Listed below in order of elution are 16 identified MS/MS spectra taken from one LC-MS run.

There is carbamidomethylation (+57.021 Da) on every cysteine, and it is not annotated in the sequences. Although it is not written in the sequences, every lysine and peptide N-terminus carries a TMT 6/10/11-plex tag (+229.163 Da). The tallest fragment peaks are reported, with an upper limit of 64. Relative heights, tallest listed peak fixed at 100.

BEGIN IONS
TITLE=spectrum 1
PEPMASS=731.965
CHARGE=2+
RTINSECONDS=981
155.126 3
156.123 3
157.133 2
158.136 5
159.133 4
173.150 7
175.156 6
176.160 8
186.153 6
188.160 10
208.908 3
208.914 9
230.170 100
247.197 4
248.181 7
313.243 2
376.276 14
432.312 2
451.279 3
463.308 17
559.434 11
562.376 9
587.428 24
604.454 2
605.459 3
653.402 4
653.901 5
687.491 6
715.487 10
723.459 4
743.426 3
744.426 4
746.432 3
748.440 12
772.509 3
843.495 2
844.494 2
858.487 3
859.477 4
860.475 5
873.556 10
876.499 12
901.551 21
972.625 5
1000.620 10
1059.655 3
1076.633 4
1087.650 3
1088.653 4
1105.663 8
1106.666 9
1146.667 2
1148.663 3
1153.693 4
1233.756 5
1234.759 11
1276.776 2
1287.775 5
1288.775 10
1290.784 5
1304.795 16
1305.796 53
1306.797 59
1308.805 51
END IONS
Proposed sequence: KQGEVSK
Match confidence: very high
PTMs: only the fixed ones
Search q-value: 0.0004
Precursor neutral mass: 1461.915 Da
Fragment ions: {"376.28": "y1", "463.31": "y2", "562.38": "y3", "748.44": "y5", "876.50": "y6", "587.43": "b1", "715.49": "b2", "772.51": "b3", "901.55": "b4", "451.28": "b4(2+)", "1000.62": "b5", "1087.65": "b6", "858.49": "y6-H2O", "859.48": "y6-NH3", "559.43": "a1", "687.49": "a2", "873.56": "a4", "972.63": "a5", "1059.66": "a6", "230.17": "cleaved tag", "1088.65": "b6+i"}

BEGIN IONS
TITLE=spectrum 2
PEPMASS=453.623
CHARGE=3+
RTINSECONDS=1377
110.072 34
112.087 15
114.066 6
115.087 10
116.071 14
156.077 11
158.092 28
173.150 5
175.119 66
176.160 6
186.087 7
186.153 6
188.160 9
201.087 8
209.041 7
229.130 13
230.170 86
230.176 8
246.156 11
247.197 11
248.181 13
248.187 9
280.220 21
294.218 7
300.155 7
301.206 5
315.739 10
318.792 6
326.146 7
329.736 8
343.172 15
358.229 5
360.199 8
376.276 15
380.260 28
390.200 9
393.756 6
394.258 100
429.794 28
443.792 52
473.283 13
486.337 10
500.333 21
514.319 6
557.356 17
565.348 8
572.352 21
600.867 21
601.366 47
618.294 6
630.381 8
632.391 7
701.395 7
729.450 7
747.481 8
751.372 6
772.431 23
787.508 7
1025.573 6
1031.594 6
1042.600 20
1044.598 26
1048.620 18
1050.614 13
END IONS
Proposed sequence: KAEVINAR
Match confidence: very high
PTMs: only the fixed ones
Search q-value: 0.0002
Precursor neutral mass: 1357.847 Da
Fragment ions: {"175.12": "y1", "246.16": "y2", "360.20": "y3", "473.28": "y4", "572.35": "y5", "701.40": "y6", "772.43": "y7", "294.22": "b1(2+)", "329.74": "b2(2+)", "787.51": "b3", "394.26": "b3(2+)", "443.79": "b4(2+)", "500.33": "b5(2+)", "557.36": "b6(2+)", "158.09": "y1-NH3", "229.13": "y2-NH3", "343.17": "y3-NH3", "300.16": "int AEV", "112.09": "imm. R-NH3", "230.17": "cleaved tag"}

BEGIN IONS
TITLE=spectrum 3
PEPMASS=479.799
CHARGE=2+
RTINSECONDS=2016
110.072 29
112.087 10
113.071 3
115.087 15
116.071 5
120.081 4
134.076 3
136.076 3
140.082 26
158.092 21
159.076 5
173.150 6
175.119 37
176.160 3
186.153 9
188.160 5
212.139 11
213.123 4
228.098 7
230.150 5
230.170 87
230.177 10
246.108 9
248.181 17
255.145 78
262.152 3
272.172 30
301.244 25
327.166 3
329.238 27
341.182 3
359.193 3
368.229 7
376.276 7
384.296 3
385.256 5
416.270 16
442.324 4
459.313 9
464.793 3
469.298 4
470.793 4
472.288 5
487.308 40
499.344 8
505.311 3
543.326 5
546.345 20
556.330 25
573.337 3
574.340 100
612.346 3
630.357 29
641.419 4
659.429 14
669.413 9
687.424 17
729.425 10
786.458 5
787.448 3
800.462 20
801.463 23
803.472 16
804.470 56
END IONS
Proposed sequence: VSASLPR
Match confidence: very high
PTMs: only the fixed ones
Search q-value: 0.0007
Precursor neutral mass: 957.583 Da
Fragment ions: {"175.12": "y1", "272.17": "y2", "385.26": "y3", "472.29": "y4", "543.33": "y5", "630.36": "y6", "329.24": "b1", "416.27": "b2", "487.31": "b3", "574.34": "b4", "687.42": "b5", "158.09": "y1-NH3", "255.15": "y2-NH3", "368.23": "y3-NH3", "612.35": "y6-H2O", "469.30": "b3-H2O", "556.33": "b4-H2O", "669.41": "b5-H2O", "301.24": "a1", "459.31": "a3", "546.35": "a4", "659.43": "a5", "470.79": "prec-H2O(2+)", "159.08": "int SA", "228.10": "int SAS-H2O", "246.11": "int SAS", "359.19": "int SASL", "112.09": "imm. R-NH3", "230.17": "cleaved tag"}

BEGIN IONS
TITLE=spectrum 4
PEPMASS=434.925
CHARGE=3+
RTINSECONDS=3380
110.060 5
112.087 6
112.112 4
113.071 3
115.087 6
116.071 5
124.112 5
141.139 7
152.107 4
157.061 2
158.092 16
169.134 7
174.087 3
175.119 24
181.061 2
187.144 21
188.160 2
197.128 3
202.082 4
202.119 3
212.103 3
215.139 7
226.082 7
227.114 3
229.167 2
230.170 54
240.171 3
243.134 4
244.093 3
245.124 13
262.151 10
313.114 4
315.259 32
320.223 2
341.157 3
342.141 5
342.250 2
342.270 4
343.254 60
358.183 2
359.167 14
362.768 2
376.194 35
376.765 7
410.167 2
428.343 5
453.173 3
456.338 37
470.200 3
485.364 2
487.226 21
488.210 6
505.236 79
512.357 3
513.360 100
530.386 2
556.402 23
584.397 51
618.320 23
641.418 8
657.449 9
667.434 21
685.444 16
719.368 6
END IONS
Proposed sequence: ILGATIENSR
Match confidence: very high
PTMs: only the fixed ones
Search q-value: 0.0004
Precursor neutral mass: 1301.753 Da
Fragment ions: {"175.12": "y1", "262.15": "y2", "376.19": "y3", "505.24": "y4", "618.32": "y5", "719.37": "y6", "343.25": "b1", "456.34": "b2", "513.36": "b3", "584.40": "b4", "685.44": "b5", "158.09": "y1-NH3", "245.12": "y2-NH3", "358.18": "y3-H2O", "359.17": "y3-NH3", "487.23": "y4-H2O", "488.21": "y4-NH3", "667.43": "b5-H2O", "315.26": "a1", "428.34": "a2", "485.36": "a3", "556.40": "a4", "657.45": "a5", "174.09": "int NS-CO", "187.14": "int TI-CO", "197.13": "int TI-H2O", "202.08": "int NS", "215.14": "int TI", "226.08": "int EN-H2O", "243.13": "int IE", "244.09": "int EN", "112.09": "imm. R-NH3", "230.17": "cleaved tag"}

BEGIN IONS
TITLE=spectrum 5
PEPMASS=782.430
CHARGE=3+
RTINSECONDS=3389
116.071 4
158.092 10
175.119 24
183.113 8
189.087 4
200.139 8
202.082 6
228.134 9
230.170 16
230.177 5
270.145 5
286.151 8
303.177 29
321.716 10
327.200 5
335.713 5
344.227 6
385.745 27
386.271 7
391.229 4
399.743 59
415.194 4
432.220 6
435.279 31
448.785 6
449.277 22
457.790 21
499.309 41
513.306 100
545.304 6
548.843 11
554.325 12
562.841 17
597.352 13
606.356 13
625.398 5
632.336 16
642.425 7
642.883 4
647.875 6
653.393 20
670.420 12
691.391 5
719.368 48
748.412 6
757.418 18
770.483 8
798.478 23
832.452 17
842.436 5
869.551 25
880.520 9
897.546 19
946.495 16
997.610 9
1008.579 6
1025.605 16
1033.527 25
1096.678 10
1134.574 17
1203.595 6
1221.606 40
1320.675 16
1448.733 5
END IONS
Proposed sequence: RQGVQVQVSTSNISSLEGAR
Match confidence: very high
PTMs: only the fixed ones
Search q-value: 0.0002
Precursor neutral mass: 2344.268 Da
Fragment ions: {"175.12": "y1", "303.18": "y3", "432.22": "y4", "545.30": "y5", "632.34": "y6", "719.37": "y7", "832.45": "y8", "946.50": "y9", "1033.53": "y10", "1134.57": "y11", "1221.61": "y12", "1320.68": "y13", "1448.73": "y14", "386.27": "b1", "670.42": "b4", "335.71": "b4(2+)", "798.48": "b5", "399.74": "b5(2+)", "897.55": "b6", "449.28": "b6(2+)", "1025.61": "b7", "513.31": "b7(2+)", "562.84": "b8(2+)", "606.36": "b9(2+)", "757.42": "b12(2+)", "158.09": "y1-NH3", "286.15": "y3-NH3", "415.19": "y4-NH3", "1203.60": "y12-H2O", "554.33": "b3-NH3", "653.39": "b4-NH3", "327.20": "b4-NH3(2+)", "391.23": "b5-NH3(2+)", "880.52": "b6-NH3", "1008.58": "b7-NH3", "597.35": "b9-H2O(2+)", "647.88": "b10-H2O(2+)", "691.39": "b11-H2O(2+)", "748.41": "b12-H2O(2+)", "642.43": "a4", "770.48": "a5", "869.55": "a6", "997.61": "a7", "189.09": "int ST", "200.14": "int VQ-CO", "202.08": "int SN", "228.13": "int VQ", "230.17": "cleaved tag"}

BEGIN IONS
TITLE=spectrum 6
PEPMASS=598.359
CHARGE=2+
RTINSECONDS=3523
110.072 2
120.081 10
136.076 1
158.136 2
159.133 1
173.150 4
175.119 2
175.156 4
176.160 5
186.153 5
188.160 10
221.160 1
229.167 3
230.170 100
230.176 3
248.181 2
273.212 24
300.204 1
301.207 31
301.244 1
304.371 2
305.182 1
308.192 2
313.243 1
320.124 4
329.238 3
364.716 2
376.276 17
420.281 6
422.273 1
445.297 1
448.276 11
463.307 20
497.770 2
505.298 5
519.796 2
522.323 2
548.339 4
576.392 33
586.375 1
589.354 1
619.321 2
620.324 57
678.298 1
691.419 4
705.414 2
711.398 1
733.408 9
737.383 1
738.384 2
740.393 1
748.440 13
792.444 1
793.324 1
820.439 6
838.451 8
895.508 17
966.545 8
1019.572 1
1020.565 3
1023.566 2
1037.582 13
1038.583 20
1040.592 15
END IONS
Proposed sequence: AFGDLSK
Match confidence: very high
PTMs: only the fixed ones
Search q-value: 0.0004
Precursor neutral mass: 1194.703 Da
Fragment ions: {"376.28": "y1", "463.31": "y2", "576.39": "y3", "691.42": "y4", "748.44": "y5", "895.51": "y6", "301.21": "b1", "448.28": "b2", "505.30": "b3", "620.32": "b4", "733.41": "b5", "820.44": "b6", "445.30": "y2-H2O", "273.21": "a1", "420.28": "a2", "705.41": "a5", "792.44": "a6", "589.35": "prec-H2O(2+)", "320.12": "int FGD", "120.08": "imm. F", "230.17": "cleaved tag"}

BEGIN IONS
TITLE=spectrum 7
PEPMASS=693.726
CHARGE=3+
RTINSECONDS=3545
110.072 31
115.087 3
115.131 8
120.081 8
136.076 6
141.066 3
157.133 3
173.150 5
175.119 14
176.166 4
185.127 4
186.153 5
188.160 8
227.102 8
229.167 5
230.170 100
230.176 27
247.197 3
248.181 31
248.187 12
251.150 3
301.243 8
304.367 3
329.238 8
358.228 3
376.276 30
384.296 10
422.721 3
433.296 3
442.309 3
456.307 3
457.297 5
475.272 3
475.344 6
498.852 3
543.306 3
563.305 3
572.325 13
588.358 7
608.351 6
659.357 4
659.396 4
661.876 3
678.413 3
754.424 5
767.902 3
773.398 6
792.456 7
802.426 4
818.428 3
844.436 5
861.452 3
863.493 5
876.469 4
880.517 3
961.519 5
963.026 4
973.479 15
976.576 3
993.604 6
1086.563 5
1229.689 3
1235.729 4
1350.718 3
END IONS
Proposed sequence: VQDSNAEILANYRK
Match confidence: very high
PTMs: only the fixed ones
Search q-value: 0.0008
Precursor neutral mass: 2078.156 Da
Fragment ions: {"376.28": "y1", "880.52": "y5", "993.60": "y6", "1235.73": "y8", "754.42": "y11(2+)", "329.24": "b1", "457.30": "b2", "572.33": "b3", "659.36": "b4", "773.40": "b5", "844.44": "b6", "973.48": "b7", "1086.56": "b8", "678.41": "y3-NH3", "792.46": "y4-NH3", "863.49": "y5-NH3", "976.58": "y6-NH3", "301.24": "a1", "136.08": "imm. Y", "230.17": "cleaved tag"}

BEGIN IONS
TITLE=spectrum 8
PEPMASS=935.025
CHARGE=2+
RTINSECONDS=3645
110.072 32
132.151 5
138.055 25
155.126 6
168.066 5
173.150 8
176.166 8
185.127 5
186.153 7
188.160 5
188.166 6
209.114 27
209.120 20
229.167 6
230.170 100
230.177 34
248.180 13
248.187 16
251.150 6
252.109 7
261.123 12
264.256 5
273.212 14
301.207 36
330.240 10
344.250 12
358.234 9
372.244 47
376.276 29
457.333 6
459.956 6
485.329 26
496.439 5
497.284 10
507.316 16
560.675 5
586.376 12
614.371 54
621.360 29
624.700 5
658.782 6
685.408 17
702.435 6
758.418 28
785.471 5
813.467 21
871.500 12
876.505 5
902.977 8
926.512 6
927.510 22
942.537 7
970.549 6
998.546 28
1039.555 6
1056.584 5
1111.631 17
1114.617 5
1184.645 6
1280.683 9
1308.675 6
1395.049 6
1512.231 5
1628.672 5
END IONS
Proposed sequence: AALEAQNALHNMK
Match confidence: very high
PTMs: only the fixed ones
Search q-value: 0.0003
Precursor neutral mass: 1868.035 Da
Fragment ions: {"376.28": "y1", "507.32": "y2", "621.36": "y3", "758.42": "y4", "871.50": "y5", "942.54": "y6", "1056.58": "y7", "1184.65": "y8", "301.21": "b1", "372.24": "b2", "485.33": "b3", "614.37": "b4", "685.41": "b5", "813.47": "b6", "927.51": "b7", "998.55": "b8", "1111.63": "b9", "1039.56": "y7-NH3", "273.21": "a1", "344.25": "a2", "457.33": "a3", "586.38": "a4", "785.47": "a6", "970.55": "a8", "926.51": "prec-NH3(2+)", "185.13": "int AL", "251.15": "int LH", "252.11": "int HN", "110.07": "imm. H", "230.17": "cleaved tag"}

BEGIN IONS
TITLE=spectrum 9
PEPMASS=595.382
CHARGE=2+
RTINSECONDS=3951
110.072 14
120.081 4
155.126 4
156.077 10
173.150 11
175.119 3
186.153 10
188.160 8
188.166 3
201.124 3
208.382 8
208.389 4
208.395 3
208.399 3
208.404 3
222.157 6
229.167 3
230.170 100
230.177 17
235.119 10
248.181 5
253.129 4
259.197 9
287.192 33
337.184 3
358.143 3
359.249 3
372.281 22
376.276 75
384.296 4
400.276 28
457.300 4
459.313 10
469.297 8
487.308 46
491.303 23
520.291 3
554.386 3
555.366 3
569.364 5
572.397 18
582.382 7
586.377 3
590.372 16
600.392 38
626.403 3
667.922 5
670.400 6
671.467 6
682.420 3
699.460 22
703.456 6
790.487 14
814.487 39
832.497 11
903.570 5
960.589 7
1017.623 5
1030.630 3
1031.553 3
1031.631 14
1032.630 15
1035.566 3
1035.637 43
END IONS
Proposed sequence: GLSLVDK
Match confidence: very high
PTMs: only the fixed ones
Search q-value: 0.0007
Precursor neutral mass: 1188.749 Da
Fragment ions: {"376.28": "y1", "491.30": "y2", "590.37": "y3", "703.46": "y4", "790.49": "y5", "903.57": "y6", "287.19": "b1", "400.28": "b2", "487.31": "b3", "600.39": "b4", "699.46": "b5", "814.49": "b6", "359.25": "y1-NH3", "469.30": "b3-H2O", "582.38": "b4-H2O", "259.20": "a1", "372.28": "a2", "459.31": "a3", "572.40": "a4", "671.47": "a5", "586.38": "prec-H2O(2+)", "201.12": "int LS", "230.17": "cleaved tag"}

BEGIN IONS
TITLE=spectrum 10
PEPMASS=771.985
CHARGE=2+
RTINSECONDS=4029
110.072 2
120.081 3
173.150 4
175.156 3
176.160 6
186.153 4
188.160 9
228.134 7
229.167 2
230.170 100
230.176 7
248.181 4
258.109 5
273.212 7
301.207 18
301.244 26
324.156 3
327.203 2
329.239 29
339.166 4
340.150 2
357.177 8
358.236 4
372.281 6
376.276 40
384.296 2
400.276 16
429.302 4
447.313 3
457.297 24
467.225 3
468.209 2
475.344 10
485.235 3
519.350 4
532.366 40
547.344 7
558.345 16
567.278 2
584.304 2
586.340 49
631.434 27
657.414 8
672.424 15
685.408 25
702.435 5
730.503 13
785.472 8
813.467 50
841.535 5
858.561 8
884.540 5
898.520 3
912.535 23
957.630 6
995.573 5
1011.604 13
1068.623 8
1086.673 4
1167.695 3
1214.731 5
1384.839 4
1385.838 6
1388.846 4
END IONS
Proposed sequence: VQEVQVVGVK
Match confidence: very high
PTMs: only the fixed ones
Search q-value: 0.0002
Precursor neutral mass: 1541.955 Da
Fragment ions: {"376.28": "y1", "475.34": "y2", "532.37": "y3", "631.43": "y4", "730.50": "y5", "858.56": "y6", "957.63": "y7", "1086.67": "y8", "1214.73": "y9", "329.24": "b1", "457.30": "b2", "586.34": "b3", "685.41": "b4", "813.47": "b5", "912.54": "b6", "1011.60": "b7", "1068.62": "b8", "1167.70": "b9", "841.54": "y6-NH3", "301.24": "a1", "429.30": "a2", "558.35": "a3", "657.41": "a4", "785.47": "a5", "884.54": "a6", "228.13": "int VQ", "258.11": "int QE", "327.20": "int VQV", "339.17": "int QEV-H2O", "357.18": "int QEV", "485.24": "int QEVQ", "230.17": "cleaved tag"}

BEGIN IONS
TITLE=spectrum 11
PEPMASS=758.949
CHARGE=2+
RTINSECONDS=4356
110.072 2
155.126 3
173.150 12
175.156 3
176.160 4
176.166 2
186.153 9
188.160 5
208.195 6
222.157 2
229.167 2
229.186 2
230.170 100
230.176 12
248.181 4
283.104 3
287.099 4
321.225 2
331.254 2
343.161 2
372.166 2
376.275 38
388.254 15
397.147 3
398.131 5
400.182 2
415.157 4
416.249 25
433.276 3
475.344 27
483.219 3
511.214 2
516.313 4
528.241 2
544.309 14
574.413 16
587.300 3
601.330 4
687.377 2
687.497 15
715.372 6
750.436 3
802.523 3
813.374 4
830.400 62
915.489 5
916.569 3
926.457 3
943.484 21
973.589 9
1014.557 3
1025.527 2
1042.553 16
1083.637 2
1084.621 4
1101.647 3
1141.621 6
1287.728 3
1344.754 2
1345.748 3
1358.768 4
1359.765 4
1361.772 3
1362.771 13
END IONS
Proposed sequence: WQGNDIVVK
Match confidence: very high
PTMs: only the fixed ones
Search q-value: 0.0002
Precursor neutral mass: 1515.883 Da
Fragment ions: {"376.28": "y1", "475.34": "y2", "574.41": "y3", "687.50": "y4", "802.52": "y5", "916.57": "y6", "973.59": "y7", "1101.65": "y8", "416.25": "b1", "544.31": "b2", "601.33": "b3", "715.37": "b4", "830.40": "b5", "943.48": "b6", "1042.55": "b7", "1141.62": "b8", "1083.64": "y8-H2O", "1084.62": "y8-NH3", "813.37": "b5-NH3", "926.46": "b6-NH3", "1025.53": "b7-NH3", "388.25": "a1", "516.31": "a2", "687.38": "a4", "915.49": "a6", "1014.56": "a7", "750.44": "prec-NH3(2+)", "287.10": "int GND", "343.16": "int NDI", "400.18": "int GNDI", "415.16": "int QGND", "230.17": "cleaved tag"}

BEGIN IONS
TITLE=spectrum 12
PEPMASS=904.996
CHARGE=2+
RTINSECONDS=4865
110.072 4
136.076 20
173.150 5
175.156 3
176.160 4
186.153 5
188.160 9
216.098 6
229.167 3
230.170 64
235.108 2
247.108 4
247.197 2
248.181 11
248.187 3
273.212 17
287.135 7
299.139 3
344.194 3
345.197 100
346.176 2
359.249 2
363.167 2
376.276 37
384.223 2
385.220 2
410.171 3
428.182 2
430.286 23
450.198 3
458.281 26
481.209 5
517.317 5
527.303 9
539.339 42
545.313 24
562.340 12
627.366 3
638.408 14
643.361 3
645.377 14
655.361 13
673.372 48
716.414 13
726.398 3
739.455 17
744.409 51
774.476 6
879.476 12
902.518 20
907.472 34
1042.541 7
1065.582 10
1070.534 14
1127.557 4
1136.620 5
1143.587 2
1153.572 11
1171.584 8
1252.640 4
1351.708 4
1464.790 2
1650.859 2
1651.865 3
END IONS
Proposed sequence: DISQAYYTVYK
Match confidence: very high
PTMs: only the fixed ones
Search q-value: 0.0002
Precursor neutral mass: 1807.977 Da
Fragment ions: {"376.28": "y1", "539.34": "y2", "638.41": "y3", "739.46": "y4", "902.52": "y5", "1065.58": "y6", "1136.62": "y7", "1351.71": "y9", "1464.79": "y10", "345.20": "b1", "458.28": "b2", "545.31": "b3", "673.37": "b4", "744.41": "b5", "907.47": "b6", "1070.53": "b7", "1171.58": "b8", "359.25": "y1-NH3", "527.30": "b3-H2O", "655.36": "b4-H2O", "726.40": "b5-H2O", "1153.57": "b8-H2O", "1252.64": "b9-H2O", "430.29": "a2", "517.32": "a3", "645.38": "a4", "716.41": "a5", "879.48": "a6", "1042.54": "a7", "1143.59": "a8", "216.10": "int SQ", "235.11": "int AY", "287.14": "int SQA", "363.17": "int QAY", "410.17": "int YYT-H2O", "428.18": "int YYT", "450.20": "int SQAY", "136.08": "imm. Y", "230.17": "cleaved tag"}

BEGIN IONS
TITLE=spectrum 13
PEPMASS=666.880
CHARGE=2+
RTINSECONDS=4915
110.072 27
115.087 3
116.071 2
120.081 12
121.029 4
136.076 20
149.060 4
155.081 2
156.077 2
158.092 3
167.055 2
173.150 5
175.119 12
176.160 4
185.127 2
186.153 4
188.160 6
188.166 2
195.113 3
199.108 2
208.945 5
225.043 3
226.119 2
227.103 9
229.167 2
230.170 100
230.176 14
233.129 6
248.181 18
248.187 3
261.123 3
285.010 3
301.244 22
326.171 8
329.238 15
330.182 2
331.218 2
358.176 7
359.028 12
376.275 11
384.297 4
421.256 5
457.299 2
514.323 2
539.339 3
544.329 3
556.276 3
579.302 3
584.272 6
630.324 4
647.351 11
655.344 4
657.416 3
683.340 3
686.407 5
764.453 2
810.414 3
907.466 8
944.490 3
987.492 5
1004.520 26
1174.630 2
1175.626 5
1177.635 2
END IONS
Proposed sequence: VPPYPEVFR
Match confidence: very high
PTMs: only the fixed ones
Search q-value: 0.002
Precursor neutral mass: 1331.745 Da
Fragment ions: {"175.12": "y1", "421.26": "y3", "647.35": "y5", "810.41": "y6", "907.47": "y7", "1004.52": "y8", "329.24": "b1", "686.41": "b4", "158.09": "y1-NH3", "630.32": "y5-NH3", "987.49": "y8-NH3", "301.24": "a1", "326.17": "int PEV", "358.18": "int PPY", "584.27": "int PPYPE", "683.34": "int PPYPEV", "120.08": "imm. F", "136.08": "imm. Y", "230.17": "cleaved tag"}

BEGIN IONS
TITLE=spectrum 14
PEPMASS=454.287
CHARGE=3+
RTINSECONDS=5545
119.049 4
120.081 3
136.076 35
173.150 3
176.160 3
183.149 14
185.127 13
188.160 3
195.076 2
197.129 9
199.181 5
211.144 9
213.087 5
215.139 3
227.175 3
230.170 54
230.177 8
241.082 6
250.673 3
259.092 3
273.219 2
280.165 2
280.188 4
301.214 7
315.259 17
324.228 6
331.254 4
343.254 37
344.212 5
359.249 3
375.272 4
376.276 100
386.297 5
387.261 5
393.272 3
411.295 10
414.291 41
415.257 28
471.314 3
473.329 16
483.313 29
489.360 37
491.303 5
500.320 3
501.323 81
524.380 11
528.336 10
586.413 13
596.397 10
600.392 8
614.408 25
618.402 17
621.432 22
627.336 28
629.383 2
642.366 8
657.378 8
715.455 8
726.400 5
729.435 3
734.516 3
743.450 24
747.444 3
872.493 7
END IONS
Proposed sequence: LASLEELK
Match confidence: very high
PTMs: only the fixed ones
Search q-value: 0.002
Precursor neutral mass: 1359.839 Da
Fragment ions: {"376.28": "y1", "489.36": "y2", "618.40": "y3", "747.44": "y4", "343.25": "b1", "414.29": "b2", "501.32": "b3", "614.41": "b4", "743.45": "b5", "872.49": "b6", "359.25": "y1-NH3", "600.39": "y3-H2O", "729.44": "y4-H2O", "483.31": "b3-H2O", "596.40": "b4-H2O", "315.26": "a1", "386.30": "a2", "473.33": "a3", "586.41": "a4", "715.46": "a5", "241.08": "int EE-H2O", "259.09": "int EE", "230.17": "cleaved tag"}

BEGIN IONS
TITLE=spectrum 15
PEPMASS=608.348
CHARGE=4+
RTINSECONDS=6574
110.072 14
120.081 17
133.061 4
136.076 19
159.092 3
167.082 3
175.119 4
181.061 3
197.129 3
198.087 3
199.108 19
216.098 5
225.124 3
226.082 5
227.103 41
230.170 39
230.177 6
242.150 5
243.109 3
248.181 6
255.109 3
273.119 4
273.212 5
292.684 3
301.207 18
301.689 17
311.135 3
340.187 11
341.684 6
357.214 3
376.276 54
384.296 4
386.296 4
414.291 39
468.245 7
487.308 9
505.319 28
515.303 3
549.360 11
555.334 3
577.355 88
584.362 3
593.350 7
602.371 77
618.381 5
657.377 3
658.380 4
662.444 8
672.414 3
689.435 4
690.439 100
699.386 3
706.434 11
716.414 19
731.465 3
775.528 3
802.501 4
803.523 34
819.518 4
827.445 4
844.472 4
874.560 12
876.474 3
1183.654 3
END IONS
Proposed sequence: ALYLIATNGTPELQNPEK
Match confidence: very high
PTMs: only the fixed ones
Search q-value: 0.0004
Precursor neutral mass: 2429.363 Da
Fragment ions: {"376.28": "y1", "505.32": "y2", "602.37": "y3", "301.69": "y3(2+)", "716.41": "y4", "844.47": "y5", "1183.65": "y8", "301.21": "b1", "414.29": "b2", "577.36": "b3", "690.44": "b4", "803.52": "b5", "874.56": "b6", "487.31": "y2-H2O", "584.36": "y3-H2O", "292.68": "y3-H2O(2+)", "699.39": "y4-NH3", "827.45": "y5-NH3", "273.21": "a1", "386.30": "a2", "549.36": "a3", "662.44": "a4", "775.53": "a5", "198.09": "int TN-H2O", "199.11": "int TP", "216.10": "int TN", "227.10": "int PE", "242.15": "int LQ", "243.11": "int QN", "255.11": "int TNG-H2O", "273.12": "int TNG", "340.19": "int PEL", "468.25": "int PELQ", "136.08": "imm. Y", "230.17": "cleaved tag"}

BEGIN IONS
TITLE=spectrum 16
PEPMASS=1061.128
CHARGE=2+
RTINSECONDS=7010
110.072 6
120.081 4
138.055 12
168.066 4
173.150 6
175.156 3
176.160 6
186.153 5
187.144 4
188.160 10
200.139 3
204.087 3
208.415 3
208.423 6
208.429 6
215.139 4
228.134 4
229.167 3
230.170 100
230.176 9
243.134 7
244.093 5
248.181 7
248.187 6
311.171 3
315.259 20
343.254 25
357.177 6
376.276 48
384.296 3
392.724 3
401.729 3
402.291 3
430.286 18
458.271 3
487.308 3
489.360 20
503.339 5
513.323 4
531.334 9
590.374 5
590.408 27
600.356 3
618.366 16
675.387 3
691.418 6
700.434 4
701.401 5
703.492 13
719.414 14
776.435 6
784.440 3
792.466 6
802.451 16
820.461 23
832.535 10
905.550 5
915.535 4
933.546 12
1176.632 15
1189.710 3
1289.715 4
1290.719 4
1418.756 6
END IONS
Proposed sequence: LSTSTTIENIEITIK
Match confidence: very high
PTMs: only the fixed ones
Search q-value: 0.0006
Precursor neutral mass: 2120.241 Da
Fragment ions: {"376.28": "y1", "489.36": "y2", "590.41": "y3", "703.49": "y4", "832.54": "y5", "343.25": "b1", "430.29": "b2", "531.33": "b3", "618.37": "b4", "719.41": "b5", "820.46": "b6", "933.55": "b7", "1176.63": "b9", "1289.72": "b10", "1418.76": "b11", "513.32": "b3-H2O", "600.36": "b4-H2O", "701.40": "b5-H2O", "802.45": "b6-H2O", "915.54": "b7-H2O", "315.26": "a1", "402.29": "a2", "503.34": "a3", "590.37": "a4", "691.42": "a5", "792.47": "a6", "905.55": "a7", "187.14": "int TI-CO", "200.14": "int NI-CO", "215.14": "int TI", "228.13": "int NI", "243.13": "int IE", "244.09": "int EN", "357.18": "int IEN", "230.17": "cleaved tag", "1290.72": "b10+i"}

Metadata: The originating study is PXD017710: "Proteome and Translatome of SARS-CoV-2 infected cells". The sample originates from Homo sapiens. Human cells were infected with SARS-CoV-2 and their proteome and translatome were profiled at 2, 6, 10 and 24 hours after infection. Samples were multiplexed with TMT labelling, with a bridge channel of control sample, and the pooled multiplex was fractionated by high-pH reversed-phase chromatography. Sample conditions: run type: fraction series; material: cells; fraction: 5. Digestion: trypsin. Instrument: Q Exactive HF, HCD.